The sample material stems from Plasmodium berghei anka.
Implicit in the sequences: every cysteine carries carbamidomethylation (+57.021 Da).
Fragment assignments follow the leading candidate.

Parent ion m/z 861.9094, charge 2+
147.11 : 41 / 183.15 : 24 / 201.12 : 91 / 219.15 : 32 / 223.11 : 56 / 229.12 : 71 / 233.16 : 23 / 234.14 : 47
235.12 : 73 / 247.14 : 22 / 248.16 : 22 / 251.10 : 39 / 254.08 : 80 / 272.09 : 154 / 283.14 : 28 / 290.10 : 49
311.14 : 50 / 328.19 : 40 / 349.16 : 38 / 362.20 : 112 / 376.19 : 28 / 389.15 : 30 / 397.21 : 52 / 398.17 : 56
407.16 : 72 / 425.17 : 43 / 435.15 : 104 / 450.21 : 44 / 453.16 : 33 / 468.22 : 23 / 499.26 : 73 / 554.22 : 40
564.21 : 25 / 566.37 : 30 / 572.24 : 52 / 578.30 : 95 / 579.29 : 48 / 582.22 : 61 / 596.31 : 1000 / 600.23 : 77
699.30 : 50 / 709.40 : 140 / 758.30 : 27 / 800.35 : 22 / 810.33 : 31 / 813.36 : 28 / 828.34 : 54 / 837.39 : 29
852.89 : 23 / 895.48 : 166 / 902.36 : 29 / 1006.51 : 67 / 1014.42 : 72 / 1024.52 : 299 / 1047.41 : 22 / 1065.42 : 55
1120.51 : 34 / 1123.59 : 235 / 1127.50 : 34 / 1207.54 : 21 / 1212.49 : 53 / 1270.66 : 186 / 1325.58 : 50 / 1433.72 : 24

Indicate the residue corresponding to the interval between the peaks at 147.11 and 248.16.
The spacing of 101.05 matches threonine (T), whose residue mass is 101.05.

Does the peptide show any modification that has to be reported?
The answer is yes: deamidation on N1.

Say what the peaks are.
y1 +K = 147.11 | y2 +T = 248.16 | y3 +N = 362.20 | y4 +H = 499.26 | y5 +P = 596.31 | y6 +I = 709.40 | y7 +W = 895.48 | y8 +E = 1024.52 | y9 +V = 1123.59 | y10 +F = 1270.66 | y11 +Y = 1433.72 | b3 +N[+0.9840]SS = 290.10 | b4 +Y = 453.16 | b5 +F = 600.23 | b6 +V = 699.30 | b7 +E = 828.34 | b8 +W = 1014.42 | b9 +I = 1127.50 | y5-H2O = 578.30 | y5-NH3 = 579.29 | y8-H2O = 1006.51 | b3-H2O = 272.09 | b4-H2O = 435.15 | b5-H2O = 582.22 | b7-H2O = 810.33 | b10-NH3 = 1207.54 | a4 = 425.17 | a5 = 572.24 | a7 = 800.35 | int. VE-CO = 201.12 | int. FV-CO = 219.15 | int. SY-CO = 223.11 | int. VE = 229.12 | int. PH = 235.12 | int. FV = 247.14 | int. SY = 251.10 | int. YF-CO = 283.14 | int. YF = 311.14 | int. PHN = 349.16 | int. FVE = 376.19 | int. SYF = 398.17 | int. PHNT = 450.21

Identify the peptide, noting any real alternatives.
N[+0.9840]SSYFVEWIPHNTK
Conf.: almost certain, 99%

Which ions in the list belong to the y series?
y1, y2, y3, y4, y5, y6, y7, y8, y9, y10 and y11.

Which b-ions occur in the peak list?
b3, b4, b5, b6, b7, b8 and b9.

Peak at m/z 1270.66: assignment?
The signal at m/z 1270.66 corresponds to y10, namely the last 10 residues (FVEWIPHNTK), charge 1+.

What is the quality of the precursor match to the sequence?
The calculated m/z is 861.9097, so the error is -0.4 ppm.